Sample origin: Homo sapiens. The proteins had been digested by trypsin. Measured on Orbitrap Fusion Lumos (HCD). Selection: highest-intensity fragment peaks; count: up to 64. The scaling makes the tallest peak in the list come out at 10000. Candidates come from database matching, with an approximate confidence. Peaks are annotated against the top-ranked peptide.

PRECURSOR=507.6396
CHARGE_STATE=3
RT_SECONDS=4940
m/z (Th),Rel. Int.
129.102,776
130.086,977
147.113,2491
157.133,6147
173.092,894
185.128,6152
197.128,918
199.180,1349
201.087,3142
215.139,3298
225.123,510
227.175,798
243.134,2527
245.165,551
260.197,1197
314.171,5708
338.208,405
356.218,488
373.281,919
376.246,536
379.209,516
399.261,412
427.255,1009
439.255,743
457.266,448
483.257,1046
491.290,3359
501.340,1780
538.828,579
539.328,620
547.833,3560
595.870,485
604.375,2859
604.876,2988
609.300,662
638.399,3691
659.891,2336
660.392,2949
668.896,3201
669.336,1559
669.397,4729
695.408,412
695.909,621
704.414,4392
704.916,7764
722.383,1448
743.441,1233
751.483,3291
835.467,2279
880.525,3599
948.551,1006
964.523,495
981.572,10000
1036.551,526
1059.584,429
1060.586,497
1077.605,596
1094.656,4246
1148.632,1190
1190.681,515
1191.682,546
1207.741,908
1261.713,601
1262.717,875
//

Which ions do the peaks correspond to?
981.572 is y8; 185.128 is b2; 157.133 is a2; 314.171 is b3; 669.397 is y11++ 13C; 704.414 is y12++; 1094.656 is y9; 638.399 is y5; 880.525 is y7; 547.833 is y9++; 491.290 is y8++; 215.139 is internal-LT; 751.483 is y6; 668.896 is y11++; 201.087 is internal-AE; 604.876 is y10++ 13C; 660.392 is y11-H2O++ 13C; 604.375 is y10++; 243.134 is internal-EL; 147.113 is y1; 659.891 is y11-H2O++; 501.340 is y4; 199.180 is internal-LL-CO; 260.197 is y2; 1148.632 is b10; 427.255 is b4; 130.086 is y1-NH3; 373.281 is y3; 197.128 is internal-LT-H2O; 1207.741 is y10; 173.092 is internal-AE-CO; 1262.717 is b11 13C; 227.175 is internal-LL; 129.102 is y1-H2O; 695.909 is y12-H2O++ 13C; 539.328 is y9-H2O++ 13C; 1261.713 is b11; 538.828 is y9-H2O++; 376.246 is y6++; 379.209 is internal-LHQ; 225.123 is internal-EL-H2O; 356.218 is internal-ELL; 457.266 is internal-ELLT; 399.261 is a4; 695.408 is y12-H2O++; 338.208 is internal-ELL-H2O

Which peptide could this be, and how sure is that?
IAELLTELHQLIK, probability 0.99

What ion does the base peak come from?
The signal at m/z 981.572 corresponds to y8, namely the last 8 residues (TELHQLIK), charge 1+.